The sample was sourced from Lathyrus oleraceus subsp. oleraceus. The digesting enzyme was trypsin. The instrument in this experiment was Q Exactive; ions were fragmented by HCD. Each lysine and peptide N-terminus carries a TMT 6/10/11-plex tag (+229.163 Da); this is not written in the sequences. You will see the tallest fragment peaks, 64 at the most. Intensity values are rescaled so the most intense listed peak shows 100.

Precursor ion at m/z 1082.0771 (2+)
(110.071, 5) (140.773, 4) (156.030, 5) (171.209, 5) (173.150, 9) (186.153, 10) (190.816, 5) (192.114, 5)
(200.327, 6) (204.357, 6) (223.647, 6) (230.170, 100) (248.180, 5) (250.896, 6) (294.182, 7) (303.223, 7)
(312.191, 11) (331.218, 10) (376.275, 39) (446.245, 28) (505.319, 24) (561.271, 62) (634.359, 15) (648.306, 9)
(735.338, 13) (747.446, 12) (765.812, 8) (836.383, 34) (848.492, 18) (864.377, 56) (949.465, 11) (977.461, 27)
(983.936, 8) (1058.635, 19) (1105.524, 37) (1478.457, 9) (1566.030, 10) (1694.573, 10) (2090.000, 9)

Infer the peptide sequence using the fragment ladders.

Converting the precursor at m/z 1082.0771 (2+) to neutral mass gives 2162.140 Da.

From the C-terminus, the y series, with water plus one proton (19.018) as its origin:
y1 376.275: +357.257 = K(+229.16)
y2 505.319: +129.044 = E
y3 634.359: +129.040 = E
y4 747.446: +113.087 = L/I
y5 848.492: +101.046 = T
y7 1058.635: +210.143 = a gap (could be L/I + P, in either order)
Final y -> MH+: 1104.51 = an open gap

b-ion series, N-terminus onward, starting at 1.007 (a proton):
b1 331.218: +330.211 = T with the terminal +229.16
b2 446.245: +115.027 = D
b3 561.271: +115.026 = D
b4 648.306: +87.035 = S
b5 735.338: +87.032 = S
b6 864.377: +129.039 = E
b7 977.461: +113.084 = L/I
b8 1105.524: +128.063 = Q

From these steps alone: TDDSSELQ(210.143 Da)TLEEK. L stands for leucine or isoleucine, which have the same mass.

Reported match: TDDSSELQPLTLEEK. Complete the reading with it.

210.143: PL, 210.137 by calculation
Total: 2162.136 Da calculated, 2162.140 Da from the precursor.

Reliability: 0.99
Labelled peaks: 230.170: intact tag, 561.271: b3, 864.377: b6, 376.275: y1, 1105.524: b8, 836.383: a6, 446.245: b2, 977.461: b7, 505.319: y2, 1058.635: y7, 848.492: y5, 634.359: y3, 735.338: b5, 747.446: y4, 949.465: a7, 312.191: int. PLT, 331.218: b1, 648.306: b4, 303.223: a1, 294.182: int. PLT-H2O